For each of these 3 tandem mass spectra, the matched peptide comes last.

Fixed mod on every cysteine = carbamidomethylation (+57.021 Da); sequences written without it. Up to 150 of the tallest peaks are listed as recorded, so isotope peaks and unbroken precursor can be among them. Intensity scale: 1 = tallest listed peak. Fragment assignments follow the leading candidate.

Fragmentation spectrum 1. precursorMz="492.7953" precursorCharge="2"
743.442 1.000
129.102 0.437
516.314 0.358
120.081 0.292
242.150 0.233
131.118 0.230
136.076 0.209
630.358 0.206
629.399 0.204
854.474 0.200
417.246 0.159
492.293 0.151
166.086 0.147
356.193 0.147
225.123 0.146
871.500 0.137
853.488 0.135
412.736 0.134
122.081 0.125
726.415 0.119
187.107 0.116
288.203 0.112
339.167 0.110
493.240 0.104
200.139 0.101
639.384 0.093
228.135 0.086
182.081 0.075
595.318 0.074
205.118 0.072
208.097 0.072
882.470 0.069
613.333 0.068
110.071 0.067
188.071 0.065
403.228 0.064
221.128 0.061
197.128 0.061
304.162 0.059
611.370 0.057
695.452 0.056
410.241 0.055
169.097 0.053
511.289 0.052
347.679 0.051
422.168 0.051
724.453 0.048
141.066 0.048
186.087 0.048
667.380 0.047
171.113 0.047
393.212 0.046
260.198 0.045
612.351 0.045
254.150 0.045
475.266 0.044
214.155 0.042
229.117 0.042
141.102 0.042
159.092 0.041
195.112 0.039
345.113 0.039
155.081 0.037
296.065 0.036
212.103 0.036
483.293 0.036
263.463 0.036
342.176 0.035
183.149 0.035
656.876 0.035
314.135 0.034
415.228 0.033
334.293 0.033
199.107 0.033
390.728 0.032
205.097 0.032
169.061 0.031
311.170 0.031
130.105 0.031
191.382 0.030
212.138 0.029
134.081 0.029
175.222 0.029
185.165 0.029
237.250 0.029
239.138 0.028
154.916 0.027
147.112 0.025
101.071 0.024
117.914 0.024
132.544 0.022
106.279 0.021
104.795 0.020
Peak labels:
ion	m/z
Imm-Q	101.071
a2	214.155
b2-NH3	225.123
b2	242.150
y2	288.203
b3-NH3	339.167
b3	356.193
y3	417.246
y4	516.314
y5	629.399
y6-NH3	726.415
y6	743.442
b7	853.488
y7-NH3	854.474
y7	871.500
Rank 1: LQNLVERL
Confidence: secure
Close rivals: none
Bond coverage: 7 of 7 | Organism: Caenorhabditis elegans | Measured neutral mass: 983.576 Da

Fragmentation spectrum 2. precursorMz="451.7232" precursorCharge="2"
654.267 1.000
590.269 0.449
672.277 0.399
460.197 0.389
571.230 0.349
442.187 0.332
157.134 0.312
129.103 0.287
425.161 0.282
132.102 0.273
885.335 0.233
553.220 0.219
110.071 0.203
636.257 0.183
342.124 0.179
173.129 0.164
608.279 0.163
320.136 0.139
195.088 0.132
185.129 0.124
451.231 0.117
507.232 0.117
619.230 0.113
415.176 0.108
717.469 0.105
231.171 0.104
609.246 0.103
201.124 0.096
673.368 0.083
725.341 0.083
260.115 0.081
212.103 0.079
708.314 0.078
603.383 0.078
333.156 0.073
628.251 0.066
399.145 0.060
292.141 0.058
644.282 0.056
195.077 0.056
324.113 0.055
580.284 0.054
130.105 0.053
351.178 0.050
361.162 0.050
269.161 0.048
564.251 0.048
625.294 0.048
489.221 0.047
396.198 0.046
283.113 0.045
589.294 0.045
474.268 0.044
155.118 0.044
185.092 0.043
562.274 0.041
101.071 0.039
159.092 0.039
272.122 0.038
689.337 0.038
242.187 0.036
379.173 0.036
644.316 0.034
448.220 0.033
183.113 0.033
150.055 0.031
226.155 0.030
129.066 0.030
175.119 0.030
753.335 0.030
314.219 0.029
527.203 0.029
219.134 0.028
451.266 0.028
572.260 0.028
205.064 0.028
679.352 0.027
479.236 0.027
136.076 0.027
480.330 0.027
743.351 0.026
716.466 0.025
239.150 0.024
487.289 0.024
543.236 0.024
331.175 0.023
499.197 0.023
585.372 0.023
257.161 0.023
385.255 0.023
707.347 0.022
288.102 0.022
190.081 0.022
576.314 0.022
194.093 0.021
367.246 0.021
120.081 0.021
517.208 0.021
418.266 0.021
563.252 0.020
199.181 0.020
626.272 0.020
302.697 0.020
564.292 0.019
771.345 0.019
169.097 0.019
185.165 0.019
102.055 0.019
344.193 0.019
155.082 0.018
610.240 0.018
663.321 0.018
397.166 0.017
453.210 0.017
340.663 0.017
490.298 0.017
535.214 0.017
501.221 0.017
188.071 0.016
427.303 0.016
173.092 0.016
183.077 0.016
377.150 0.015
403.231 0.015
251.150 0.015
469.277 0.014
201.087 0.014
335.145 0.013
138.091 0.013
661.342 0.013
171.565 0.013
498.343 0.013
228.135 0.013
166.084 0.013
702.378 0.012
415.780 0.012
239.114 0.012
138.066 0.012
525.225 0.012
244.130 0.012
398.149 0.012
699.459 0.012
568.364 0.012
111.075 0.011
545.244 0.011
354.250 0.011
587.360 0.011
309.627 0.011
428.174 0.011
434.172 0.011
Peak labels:
ion	m/z
Imm-Q	101.071
Imm-H	110.071
Imm-H iso1	111.075
y1	132.102
b2	195.088
y2	231.171
b3-H2O	324.113
b3	342.124
int M[+15.9949]TQ	377.150
b4-CH4SO	379.173
b4-H2O	425.161
int GM[+15.9949]TQ	434.172
b5-CH4SO	507.232
a5	543.236
b5-H2O	553.220
b5	571.230
b6-CH4SO	608.279
a6	644.282
b6-H2O	654.267
b6	672.277
b7-CH4SO	707.347
a7	743.351
b7-H2O	753.335
b7	771.345
Rank 1: HGM[+15.9949]TQTVL
Confidence: probable
Close rivals: none
Bond coverage: 5 of 7 | Organism: Caenorhabditis elegans | Measured neutral mass: 901.432 Da

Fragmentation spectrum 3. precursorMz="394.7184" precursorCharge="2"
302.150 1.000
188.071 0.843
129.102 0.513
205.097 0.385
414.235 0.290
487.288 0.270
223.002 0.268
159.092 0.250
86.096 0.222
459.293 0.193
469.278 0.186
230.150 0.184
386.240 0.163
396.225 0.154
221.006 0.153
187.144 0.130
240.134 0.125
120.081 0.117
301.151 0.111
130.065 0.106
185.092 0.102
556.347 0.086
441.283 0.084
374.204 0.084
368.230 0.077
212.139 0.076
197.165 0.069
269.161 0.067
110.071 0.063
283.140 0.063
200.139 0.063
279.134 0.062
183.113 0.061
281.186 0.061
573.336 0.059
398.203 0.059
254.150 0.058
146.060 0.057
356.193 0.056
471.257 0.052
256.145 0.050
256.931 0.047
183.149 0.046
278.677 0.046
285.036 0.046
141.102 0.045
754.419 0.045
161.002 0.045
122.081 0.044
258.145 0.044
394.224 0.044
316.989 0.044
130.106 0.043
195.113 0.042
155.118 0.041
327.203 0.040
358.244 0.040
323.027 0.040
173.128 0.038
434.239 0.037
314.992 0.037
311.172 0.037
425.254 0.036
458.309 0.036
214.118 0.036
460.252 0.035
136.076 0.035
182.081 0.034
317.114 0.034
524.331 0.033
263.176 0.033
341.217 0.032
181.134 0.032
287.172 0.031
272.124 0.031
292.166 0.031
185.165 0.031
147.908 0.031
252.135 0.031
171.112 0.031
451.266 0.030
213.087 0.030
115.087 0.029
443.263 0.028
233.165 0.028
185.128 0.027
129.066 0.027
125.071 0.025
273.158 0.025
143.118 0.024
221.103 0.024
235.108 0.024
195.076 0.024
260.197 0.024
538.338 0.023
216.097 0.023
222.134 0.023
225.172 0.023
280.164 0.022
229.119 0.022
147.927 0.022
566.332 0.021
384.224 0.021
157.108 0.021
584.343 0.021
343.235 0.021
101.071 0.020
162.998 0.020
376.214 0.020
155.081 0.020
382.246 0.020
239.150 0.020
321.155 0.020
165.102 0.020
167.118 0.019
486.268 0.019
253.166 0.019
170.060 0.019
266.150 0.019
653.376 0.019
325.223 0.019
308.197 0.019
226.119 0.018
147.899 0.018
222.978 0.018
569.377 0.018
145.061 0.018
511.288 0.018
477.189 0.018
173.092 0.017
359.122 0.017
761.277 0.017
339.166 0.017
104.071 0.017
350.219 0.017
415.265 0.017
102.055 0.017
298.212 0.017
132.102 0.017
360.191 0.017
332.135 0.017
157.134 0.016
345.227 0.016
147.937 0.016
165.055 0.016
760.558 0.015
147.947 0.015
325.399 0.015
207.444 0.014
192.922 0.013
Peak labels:
ion	m/z
Imm-L/I	86.096
Imm-W	159.092
y1	205.097
b2-H2O	212.139
b2	230.150
int GSL-H2O	240.134
int GSL	258.145
b3-H2O	269.161
int KGS	273.158
b3	287.172
y2	302.150
b4-H2O	356.193
b4	374.204
int KGSL	386.240
a5	459.293
b5-H2O	469.278
b5	487.288
a6	556.347
b6-H2O	566.332
b6	584.343
Rank 1: TKGSLPW
Confidence: probable
Close rivals: none
Bond coverage: 5 of 6 | Organism: Caenorhabditis elegans | Measured neutral mass: 787.422 Da

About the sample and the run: The sample comes from Caenorhabditis elegans. Enzyme: chymotrypsin.